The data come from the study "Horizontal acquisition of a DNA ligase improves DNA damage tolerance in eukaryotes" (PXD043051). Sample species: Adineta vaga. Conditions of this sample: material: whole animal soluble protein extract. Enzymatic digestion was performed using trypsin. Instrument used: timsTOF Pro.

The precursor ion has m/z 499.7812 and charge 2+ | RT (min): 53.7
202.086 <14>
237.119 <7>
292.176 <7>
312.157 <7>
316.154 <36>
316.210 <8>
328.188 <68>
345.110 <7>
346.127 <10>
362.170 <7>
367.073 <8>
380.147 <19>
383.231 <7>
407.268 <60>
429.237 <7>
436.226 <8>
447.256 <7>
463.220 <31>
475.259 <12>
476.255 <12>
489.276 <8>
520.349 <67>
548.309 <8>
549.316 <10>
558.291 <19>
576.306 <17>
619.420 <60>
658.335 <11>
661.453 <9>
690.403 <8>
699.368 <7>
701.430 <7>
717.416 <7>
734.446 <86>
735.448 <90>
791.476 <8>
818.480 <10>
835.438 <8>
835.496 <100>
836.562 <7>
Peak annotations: 835.496 y7, 734.446 y6, 328.188 int(DVI), 520.349 y4, 619.420 y5, 407.268 y3, 316.154 int(TDV), 380.147 b3, 475.259 int(DVIF), 429.237 int(TDVI), 717.416 y6-NH3
Top candidate: YTDVIFLK
P(correct): 99%
Elemental formula: C49H75N9O13
Theoretical neutral mass: 997.5484 Da
Error: -0.6 ppm
Intensity explained: 59%
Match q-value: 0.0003
Residues whose order the peaks leave open: F6-K8